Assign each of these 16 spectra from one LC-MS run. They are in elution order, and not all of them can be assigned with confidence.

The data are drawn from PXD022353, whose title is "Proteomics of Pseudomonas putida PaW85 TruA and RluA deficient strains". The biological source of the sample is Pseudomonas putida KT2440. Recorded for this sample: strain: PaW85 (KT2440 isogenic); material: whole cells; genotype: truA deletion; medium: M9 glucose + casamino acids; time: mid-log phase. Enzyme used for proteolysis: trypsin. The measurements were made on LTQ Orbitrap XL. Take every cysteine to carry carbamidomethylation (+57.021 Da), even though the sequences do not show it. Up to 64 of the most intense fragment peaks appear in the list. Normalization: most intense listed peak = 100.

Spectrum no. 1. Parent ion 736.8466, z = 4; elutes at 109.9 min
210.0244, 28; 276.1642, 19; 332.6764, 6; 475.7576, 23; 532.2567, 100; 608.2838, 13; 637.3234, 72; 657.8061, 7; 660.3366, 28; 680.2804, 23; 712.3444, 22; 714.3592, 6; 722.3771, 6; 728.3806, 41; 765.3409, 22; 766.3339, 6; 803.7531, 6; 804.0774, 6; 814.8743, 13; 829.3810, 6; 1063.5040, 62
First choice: M(+15.99)KEGIHPNYEVVAVTCSCGNKFETR isolated at M+2 0.90
Modifications: oxidation on M1 | Chemical formula: C124H196N36O41S3 | Theoretical neutral mass: 2941.3521 Da | Share of listed intensity explained: 21% | Organism: Pseudomonas putida
Interpreted peaks:
276.1642  y(2)
680.2804  y(11) 2+
765.3409  y(13) 2+
814.8743  y(14) 2+
712.3444  b(6)
657.8061  b(11) 2+

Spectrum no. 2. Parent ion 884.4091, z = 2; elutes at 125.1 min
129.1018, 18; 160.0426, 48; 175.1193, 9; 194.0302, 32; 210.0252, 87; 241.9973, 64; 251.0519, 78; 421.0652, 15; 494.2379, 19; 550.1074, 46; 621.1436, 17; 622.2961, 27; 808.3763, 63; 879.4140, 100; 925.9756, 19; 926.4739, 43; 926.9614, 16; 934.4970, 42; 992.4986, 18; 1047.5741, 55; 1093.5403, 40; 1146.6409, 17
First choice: SEQNSQTLAWQTMSR isolated at M+1 0.95
Modifications: none | Chemical formula: C72H115N23O27S | Theoretical neutral mass: 1765.8053 Da | Share of listed intensity explained: 32% | Organism: Pseudomonas putida
Interpreted peaks:
175.1193  y(1)
494.2379  y(4)
622.2961  y(5)
808.3763  y(6)
879.4140  y(7)
992.4986  y(8)
1093.5403  y(9)

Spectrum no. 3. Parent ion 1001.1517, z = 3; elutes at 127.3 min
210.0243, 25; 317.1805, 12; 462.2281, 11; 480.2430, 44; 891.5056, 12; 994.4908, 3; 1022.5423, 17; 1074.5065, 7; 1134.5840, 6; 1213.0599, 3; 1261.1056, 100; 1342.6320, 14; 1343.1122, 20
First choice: STKYPYIATVTISAEDRGGDTEASENPK isolated at M+1 0.60
Interpreted peaks:
1074.5065  y(21) 2+
1261.1056  y(24) 2+
1342.6320  y(25) 2+
317.1805  b(3)
480.2430  b(4)
462.2281  b(4)-H2O

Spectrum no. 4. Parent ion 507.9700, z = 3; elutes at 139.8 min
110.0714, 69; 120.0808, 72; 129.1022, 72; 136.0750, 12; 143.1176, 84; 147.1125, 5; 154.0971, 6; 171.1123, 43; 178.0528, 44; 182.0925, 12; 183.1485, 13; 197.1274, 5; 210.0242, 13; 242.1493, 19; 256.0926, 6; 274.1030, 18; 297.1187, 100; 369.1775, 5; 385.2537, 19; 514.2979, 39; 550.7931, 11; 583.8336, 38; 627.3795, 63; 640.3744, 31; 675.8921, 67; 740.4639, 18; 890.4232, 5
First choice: GLALLDRVGLSAHAK isolated at M+1 0.90
Modifications: none | Chemical formula: C67H117N21O19 | Theoretical neutral mass: 1519.8835 Da | Share of listed intensity explained: 48% | Organism: Pseudomonas putida
Interpreted peaks:
147.1125  y(1)
583.8336  y(11) 2+
640.3744  y(12) 2+
675.8921  y(13) 2+
171.1123  b(2)
242.1493  b(3)
129.1022  y(1)-H2O
143.1176  a(2)
110.0714  immonium H

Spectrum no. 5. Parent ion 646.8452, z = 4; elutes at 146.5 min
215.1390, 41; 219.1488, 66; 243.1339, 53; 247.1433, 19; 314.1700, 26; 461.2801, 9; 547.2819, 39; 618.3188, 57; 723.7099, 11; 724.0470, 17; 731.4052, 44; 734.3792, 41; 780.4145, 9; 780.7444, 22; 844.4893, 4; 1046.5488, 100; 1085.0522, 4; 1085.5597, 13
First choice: LEAVAEIRPPEVVSEDISADGTRK isolated at M+3 0.60
Interpreted peaks:
461.2801  y(4)
734.3792  y(7)
1085.0522  y(20) 2+
723.7099  y(20) 3+
780.4145  y(22) 3+
243.1339  b(2)
314.1700  b(3)
215.1390  a(2)
724.0470  y(20) 3+ M+1
780.7444  y(22) 3+ M+1
1085.5597  y(20) 2+ M+1

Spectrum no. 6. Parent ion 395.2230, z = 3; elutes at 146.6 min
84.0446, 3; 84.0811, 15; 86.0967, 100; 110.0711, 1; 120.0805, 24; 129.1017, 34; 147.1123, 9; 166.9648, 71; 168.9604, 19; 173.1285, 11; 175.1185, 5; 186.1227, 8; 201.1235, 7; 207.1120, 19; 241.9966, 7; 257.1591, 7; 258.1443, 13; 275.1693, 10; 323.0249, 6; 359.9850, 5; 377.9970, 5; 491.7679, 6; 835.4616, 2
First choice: LSFGKIFDQK isolated at M+1 0.90
Modifications: none | Chemical formula: C56H87N13O15 | Theoretical neutral mass: 1181.6445 Da | Share of listed intensity explained: 64% | Organism: Pseudomonas putida
Interpreted peaks:
147.1123  y(1)
275.1693  y(2)
835.4616  y(7)
491.7679  y(8) 2+
201.1235  b(2)
129.1017  y(1)-H2O
257.1591  y(2)-H2O
258.1443  y(2)-NH3
173.1285  a(2)
186.1227  int GK
84.0446  immonium Q-NH3
84.0811  immonium K-NH3
86.0967  immonium L/I
120.0805  immonium F

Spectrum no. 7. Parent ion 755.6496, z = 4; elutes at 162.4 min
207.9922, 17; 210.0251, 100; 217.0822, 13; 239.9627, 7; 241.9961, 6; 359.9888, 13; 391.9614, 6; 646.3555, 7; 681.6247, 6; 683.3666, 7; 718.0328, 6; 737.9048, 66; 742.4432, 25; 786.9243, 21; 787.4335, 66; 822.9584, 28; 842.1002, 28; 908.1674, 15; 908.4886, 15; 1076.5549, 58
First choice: LGDVAQVGLGGENYAVSAQFNGKPASGLAVK isolated at M+2 0.60
Interpreted peaks:
742.4432  y(8)
737.9048  y(15) 2+
787.4335  y(16) 2+
822.9584  y(17) 2+
683.3666  b(7)

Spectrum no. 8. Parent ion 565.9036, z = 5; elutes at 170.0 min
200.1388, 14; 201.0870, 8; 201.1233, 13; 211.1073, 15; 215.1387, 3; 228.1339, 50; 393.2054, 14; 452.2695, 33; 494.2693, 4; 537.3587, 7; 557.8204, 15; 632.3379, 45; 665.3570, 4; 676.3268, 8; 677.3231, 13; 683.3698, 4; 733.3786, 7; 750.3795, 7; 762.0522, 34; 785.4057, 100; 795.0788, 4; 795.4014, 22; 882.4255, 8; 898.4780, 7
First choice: LNLTVSSLNHVETGAFDKLPGHTFAR isolated at M+1 0.90
Modifications: none | Chemical formula: C126H198N36O38 | Theoretical neutral mass: 2823.4668 Da | Share of listed intensity explained: 62% | Organism: Pseudomonas putida
Interpreted peaks:
494.2693  y(4)
785.4057  y(7)
393.2054  y(7) 2+
898.4780  y(8)
762.0522  y(21) 3+
795.0788  y(22) 3+
228.1339  b(2)
733.3786  b(14) 2+
750.3795  y(14)-H2O 2+
211.1073  b(2)-NH3
200.1388  a(2)
201.1233  int TV
215.1387  int LT

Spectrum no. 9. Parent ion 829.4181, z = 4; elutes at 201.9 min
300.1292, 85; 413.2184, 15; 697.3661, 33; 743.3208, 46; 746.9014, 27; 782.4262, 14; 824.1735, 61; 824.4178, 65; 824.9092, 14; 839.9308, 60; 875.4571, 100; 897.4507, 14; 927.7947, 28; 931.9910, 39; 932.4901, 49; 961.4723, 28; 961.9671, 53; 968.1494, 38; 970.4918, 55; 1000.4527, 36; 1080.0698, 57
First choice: NGQLPSGTVDADPAQLADAVSGALDQHGLRPSR isolated at M+1 0.90
Modifications: none | Chemical formula: C138H225N45O50 | Theoretical neutral mass: 3312.6447 Da | Share of listed intensity explained: 54% | Organism: Pseudomonas putida
Interpreted peaks:
697.3661  y(13) 2+
746.9014  y(14) 2+
782.4262  y(15) 2+
839.9308  y(16) 2+
875.4571  y(17) 2+
931.9910  y(18) 2+
1080.0698  y(21) 2+
300.1292  b(3)
413.2184  b(4)
824.9092  precursor-NH3 4+
932.4901  y(18) 2+ M+1

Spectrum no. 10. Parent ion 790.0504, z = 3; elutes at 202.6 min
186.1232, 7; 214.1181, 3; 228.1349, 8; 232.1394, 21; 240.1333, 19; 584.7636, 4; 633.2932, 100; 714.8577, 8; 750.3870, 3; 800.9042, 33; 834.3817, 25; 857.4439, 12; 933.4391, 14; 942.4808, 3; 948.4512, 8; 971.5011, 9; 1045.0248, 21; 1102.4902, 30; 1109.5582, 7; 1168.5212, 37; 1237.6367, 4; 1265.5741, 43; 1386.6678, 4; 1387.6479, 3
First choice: none found

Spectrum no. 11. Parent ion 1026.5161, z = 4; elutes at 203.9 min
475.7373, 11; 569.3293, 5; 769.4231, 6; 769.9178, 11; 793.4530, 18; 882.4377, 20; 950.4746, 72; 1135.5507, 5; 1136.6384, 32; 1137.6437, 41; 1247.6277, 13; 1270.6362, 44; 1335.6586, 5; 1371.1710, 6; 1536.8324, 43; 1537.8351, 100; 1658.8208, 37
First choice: LGKIDQASYEAALAEPLNASYHVPTPEVNAPYIAEMAR isolated at M+3 0.40; or LGKIDEASYQAALAEPLNASYHVPTPEVNAPYIAEMAR isolated at M+3 0.15
More than one sequence is compatible with the scan.
Interpreted peaks under the best match:
950.4746  y(8)
475.7373  y(8) 2+
1135.5507  y(10)
1658.8208  y(15)
1270.6362  y(23) 2+
1247.6277  b(12)

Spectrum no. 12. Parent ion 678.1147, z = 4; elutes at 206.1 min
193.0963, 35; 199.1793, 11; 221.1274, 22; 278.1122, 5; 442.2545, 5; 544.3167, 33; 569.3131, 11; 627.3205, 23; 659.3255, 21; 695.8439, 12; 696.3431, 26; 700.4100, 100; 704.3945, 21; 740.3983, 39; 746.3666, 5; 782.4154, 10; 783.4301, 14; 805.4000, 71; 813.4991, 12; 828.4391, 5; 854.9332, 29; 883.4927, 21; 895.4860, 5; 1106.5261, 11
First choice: YRPQLHIDEVATGEVWLGVAALNR isolated at M+2 0.60
Interpreted peaks:
544.3167  y(5)
700.4100  y(7)
813.4991  y(8)
805.4000  b(14) 2+
854.9332  b(15) 2+

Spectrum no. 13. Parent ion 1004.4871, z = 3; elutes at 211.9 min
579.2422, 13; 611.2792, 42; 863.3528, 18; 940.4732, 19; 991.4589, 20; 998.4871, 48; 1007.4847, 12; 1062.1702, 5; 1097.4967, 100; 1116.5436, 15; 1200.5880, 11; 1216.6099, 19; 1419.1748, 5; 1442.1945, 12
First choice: KGDYDSINFINNFLHQIKHDGTYDR isolated at M+1 0.45; or KGDYDSLNFINNFLHQIKHDGTYDR isolated at M+1 0.15
These differ only by I and L, which have the same mass.
Interpreted peaks under the best match:
611.2792  y(5)
991.4589  y(8)
1116.5436  y(18) 2+
1216.6099  y(20) 2+
579.2422  b(5)
1200.5880  b(20) 2+
998.4871  precursor-NH3 3+

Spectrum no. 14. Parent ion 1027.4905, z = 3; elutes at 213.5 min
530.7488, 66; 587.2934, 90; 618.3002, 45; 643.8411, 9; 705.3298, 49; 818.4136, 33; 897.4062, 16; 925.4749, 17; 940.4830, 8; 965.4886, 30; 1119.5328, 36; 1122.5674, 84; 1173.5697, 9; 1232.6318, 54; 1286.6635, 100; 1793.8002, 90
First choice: VSGHRDGFGFLIPDDGSEDLFLSPSQMR isolated at M+1 0.70; or VSGHRDGFGFLIPDDGSEDLFLSPAQM(+15.99)R isolated at M+1 0.20
More than one sequence is compatible with the scan.
Interpreted peaks under the best match:
618.3002  y(5)
705.3298  y(6)
818.4136  y(7)
965.4886  y(8)
1793.8002  y(16)
897.4062  y(16) 2+
530.7488  b(10) 2+
1173.5697  b(11)
587.2934  b(11) 2+
1286.6635  b(12)
643.8411  b(12) 2+

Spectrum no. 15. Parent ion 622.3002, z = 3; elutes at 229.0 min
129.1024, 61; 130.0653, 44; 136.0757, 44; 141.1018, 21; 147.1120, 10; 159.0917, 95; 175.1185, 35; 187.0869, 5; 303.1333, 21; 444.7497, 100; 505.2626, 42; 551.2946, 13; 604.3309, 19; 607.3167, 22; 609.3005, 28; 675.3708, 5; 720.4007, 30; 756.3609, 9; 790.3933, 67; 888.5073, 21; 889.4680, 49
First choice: IWSTDWWVDAVGTAEK isolated at M+1 0.90
Modifications: none | Chemical formula: C87H122N20O26 | Theoretical neutral mass: 1862.8839 Da | Share of listed intensity explained: 47% | Organism: Pseudomonas putida
Interpreted peaks:
147.1120  y(1)
505.2626  y(5)
604.3309  y(6)
675.3708  y(7)
790.3933  y(8)
889.4680  y(9)
129.1024  y(1)-H2O
159.0917  immonium W

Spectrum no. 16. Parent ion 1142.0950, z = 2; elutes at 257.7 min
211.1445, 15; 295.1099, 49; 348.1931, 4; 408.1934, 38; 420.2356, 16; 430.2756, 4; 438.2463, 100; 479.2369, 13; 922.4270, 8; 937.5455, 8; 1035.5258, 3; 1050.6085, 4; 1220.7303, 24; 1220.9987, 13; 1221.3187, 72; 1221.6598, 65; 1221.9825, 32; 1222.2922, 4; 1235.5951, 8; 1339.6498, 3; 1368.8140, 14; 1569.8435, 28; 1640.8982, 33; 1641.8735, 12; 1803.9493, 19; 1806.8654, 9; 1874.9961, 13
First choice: YMLAYASDFGLLTTALLPHGK isolated at M+1 0.90
Modifications: none | Chemical formula: C107H164N24O29S | Theoretical neutral mass: 2281.1817 Da | Share of listed intensity explained: 59% | Organism: Pseudomonas putida
Interpreted peaks:
438.2463  y(4)
937.5455  y(9)
1220.7303  y(12)
1569.8435  y(15)
1640.8982  y(16)
1803.9493  y(17)
1874.9961  y(18)
295.1099  b(2)
408.1934  b(3)
479.2369  b(4)
420.2356  y(4)-H2O
211.1445  int LP
348.1931  int LAY